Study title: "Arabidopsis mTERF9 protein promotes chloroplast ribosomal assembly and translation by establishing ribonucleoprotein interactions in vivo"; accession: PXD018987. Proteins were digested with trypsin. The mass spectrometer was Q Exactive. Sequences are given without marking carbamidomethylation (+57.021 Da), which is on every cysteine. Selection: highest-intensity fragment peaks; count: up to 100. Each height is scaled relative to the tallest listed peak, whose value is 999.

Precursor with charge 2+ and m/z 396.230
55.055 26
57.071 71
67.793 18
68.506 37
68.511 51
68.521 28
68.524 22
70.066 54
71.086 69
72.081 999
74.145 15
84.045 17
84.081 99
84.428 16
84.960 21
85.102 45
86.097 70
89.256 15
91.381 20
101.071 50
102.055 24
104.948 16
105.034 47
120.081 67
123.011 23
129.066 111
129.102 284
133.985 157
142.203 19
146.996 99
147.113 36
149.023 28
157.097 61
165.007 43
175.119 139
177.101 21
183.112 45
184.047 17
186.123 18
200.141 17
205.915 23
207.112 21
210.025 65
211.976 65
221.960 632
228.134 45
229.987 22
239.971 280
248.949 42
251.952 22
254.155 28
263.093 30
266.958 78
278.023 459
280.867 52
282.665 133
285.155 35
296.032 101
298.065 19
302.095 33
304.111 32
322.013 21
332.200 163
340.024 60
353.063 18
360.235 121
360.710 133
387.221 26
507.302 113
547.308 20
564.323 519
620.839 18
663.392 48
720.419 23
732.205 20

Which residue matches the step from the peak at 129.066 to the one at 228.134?
The interval measures 99.068 and matches valine (V), residue mass 99.068.

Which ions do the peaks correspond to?
175.119 y1, 360.235 y3, 507.302 y4, 254.155 y4++, 564.323 y5, 282.665 y5++, 663.392 y6, 332.200 y6++, 720.419 y7, 360.710 y7++, 129.066 b2, 228.134 b3, 285.155 b4, 101.071 a2, 200.141 a3, 387.221 p-H2O++, 129.102 int GV-CO, 157.097 int GV, 186.123 int GK, 72.081 V immonium, 84.081 K-NH3 immonium, 120.081 F immonium

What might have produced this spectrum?
AGVGFGKR
Posterior probability: 0.99

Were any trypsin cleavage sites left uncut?
missed=1; after K7.